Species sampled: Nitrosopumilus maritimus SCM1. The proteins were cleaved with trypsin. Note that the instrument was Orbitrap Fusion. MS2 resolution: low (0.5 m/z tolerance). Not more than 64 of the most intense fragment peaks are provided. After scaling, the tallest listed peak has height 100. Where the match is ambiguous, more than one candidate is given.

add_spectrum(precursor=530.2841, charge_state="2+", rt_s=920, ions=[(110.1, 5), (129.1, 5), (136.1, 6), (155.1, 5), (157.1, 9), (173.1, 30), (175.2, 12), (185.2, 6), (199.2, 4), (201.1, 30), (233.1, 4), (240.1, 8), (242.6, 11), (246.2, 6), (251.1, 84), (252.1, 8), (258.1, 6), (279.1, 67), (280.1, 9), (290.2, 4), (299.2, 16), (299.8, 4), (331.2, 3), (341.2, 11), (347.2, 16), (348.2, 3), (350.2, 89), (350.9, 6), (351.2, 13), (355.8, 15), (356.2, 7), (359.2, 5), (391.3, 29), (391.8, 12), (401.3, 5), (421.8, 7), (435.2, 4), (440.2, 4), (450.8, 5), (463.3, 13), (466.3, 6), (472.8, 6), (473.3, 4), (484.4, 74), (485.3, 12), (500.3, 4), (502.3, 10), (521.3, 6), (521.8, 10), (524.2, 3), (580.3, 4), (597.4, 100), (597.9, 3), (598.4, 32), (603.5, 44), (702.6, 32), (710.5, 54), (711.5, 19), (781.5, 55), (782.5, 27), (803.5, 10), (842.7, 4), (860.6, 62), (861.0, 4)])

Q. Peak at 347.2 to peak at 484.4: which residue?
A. For a gap of 137.2, the match is histidine (H), with residue mass 137.1.

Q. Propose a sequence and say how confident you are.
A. DYAILHTAR
Confidence in the match: 99%

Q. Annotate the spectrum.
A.
- 110.1: immonium H
- 136.1: immonium Y
- 157.1: y1-H2O
- 175.2: y1
- 242.6: y4(2+)
- 246.2: y2
- 251.1: a2
- 279.1: b2
- 299.2: y5(2+)
- 347.2: y3
- 350.2: b3
- 355.8: y6(2+)
- 391.3: y7(2+)
- 463.3: b4
- 466.3: y4-H2O
- 472.8: y8(2+)
- 484.4: y4
- 485.3: y4 13C
- 521.3: precursor-H2O(2+)
- 580.3: y5-NH3
- 597.4: y5
- 710.5: y6
- 711.5: y6 13C
- 781.5: y7
- 782.5: y7 13C

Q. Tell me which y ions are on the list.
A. y1, y2, y3, y4, y5, y6, y7 and y8.

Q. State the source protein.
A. Large ribosomal subunit protein uL6 (rpl6, A9A5H9), residues 66 to 74.

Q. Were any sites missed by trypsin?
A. There are none.